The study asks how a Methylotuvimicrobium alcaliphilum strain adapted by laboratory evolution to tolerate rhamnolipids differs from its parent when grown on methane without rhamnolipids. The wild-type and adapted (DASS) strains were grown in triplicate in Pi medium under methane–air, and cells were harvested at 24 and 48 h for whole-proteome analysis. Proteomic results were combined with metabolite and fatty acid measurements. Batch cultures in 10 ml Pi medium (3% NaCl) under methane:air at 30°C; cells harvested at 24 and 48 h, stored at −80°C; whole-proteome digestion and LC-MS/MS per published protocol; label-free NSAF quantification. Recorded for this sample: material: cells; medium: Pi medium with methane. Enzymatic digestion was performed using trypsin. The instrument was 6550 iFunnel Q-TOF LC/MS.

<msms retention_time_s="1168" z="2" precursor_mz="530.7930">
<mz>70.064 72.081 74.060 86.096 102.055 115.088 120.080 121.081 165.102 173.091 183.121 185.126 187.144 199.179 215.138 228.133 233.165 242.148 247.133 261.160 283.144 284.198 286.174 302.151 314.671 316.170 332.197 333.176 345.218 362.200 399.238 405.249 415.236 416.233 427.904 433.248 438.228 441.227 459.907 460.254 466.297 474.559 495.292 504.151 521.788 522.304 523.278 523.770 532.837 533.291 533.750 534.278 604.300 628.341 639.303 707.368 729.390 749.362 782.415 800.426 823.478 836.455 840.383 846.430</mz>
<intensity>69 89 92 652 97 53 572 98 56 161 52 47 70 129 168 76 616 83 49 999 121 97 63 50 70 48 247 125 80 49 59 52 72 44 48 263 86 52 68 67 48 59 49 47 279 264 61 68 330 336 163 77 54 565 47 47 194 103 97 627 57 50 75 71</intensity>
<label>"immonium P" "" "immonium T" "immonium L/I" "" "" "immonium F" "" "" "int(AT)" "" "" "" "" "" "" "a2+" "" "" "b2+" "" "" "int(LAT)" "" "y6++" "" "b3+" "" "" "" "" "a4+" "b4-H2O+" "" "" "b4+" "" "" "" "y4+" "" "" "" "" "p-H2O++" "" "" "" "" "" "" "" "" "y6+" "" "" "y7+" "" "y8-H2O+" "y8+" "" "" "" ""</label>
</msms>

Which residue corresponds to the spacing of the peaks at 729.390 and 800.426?
They sit 71.036 apart, and that matches alanine (A) (residue mass 71.037).

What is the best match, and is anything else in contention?
FLATPADGIR
Match confidence: 99%
Other candidates: none

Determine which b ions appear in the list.
b2, b3 and b4.

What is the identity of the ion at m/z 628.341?
The m/z 628.341 peak is y6+, meaning the last 6 residues (PADGIR), charge 1+.